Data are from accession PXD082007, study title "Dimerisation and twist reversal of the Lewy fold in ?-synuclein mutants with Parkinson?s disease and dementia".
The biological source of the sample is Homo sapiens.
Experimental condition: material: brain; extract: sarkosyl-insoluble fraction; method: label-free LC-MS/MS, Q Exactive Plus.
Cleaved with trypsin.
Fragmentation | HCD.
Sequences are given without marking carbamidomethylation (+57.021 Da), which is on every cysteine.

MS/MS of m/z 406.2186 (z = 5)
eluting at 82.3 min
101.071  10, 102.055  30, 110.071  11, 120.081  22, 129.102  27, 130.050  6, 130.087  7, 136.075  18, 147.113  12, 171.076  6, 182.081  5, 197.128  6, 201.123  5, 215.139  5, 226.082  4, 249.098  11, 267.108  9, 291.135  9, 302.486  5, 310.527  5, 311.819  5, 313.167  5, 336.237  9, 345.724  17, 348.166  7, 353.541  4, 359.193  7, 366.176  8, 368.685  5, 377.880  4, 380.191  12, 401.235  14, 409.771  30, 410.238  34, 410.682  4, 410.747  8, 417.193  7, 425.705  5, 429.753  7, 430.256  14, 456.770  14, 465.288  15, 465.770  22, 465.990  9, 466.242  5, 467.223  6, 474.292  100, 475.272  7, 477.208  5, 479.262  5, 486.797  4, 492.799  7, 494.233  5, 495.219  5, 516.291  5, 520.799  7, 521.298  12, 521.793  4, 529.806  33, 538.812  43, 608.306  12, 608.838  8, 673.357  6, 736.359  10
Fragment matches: 101.07 is immonium Q, 102.06 is immonium E, 110.07 is immonium H, 120.08 is immonium F, 129.10 is y1-H2O, 130.09 is y1-NH3, 147.11 is y1, 215.14 is a2, 249.10 is internal EH-H2O, 267.11 is internal EH, 336.24 is y5 2+, 348.17 is internal EHV-H2O, 366.18 is internal EHV, 368.69 is b6 2+, 380.19 is b3, 409.77 is y6 2+, 417.19 is b7-NH3 2+, 425.71 is b7 2+, 465.29 is y7-H2O 2+, 467.22 is b8-H2O 2+, 474.29 is y7 2+, 479.26 is b4, 494.23 is internal HVEQ, 495.22 is internal EHVE, 529.81 is y8-H2O 2+, 538.81 is y8 2+, 608.31 is b5, 736.36 is b6
Candidates:
#1 IEHVEQNTEEFLRVRK, high, 99%
Molecular formula: C88H143N27O28
Calculated mass: 2026.0596 Da
Precursor error: -1.5 ppm
Matched intensity: 60%
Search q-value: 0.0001
Protein: Protein mono-ADP-ribosyltransferase PARP4 (PARP4, Q9UKK3)
Position in protein: 382-397
Measured neutral mass: 2026.057 Da
Stretches of unproven order: I1-H3, L12-R15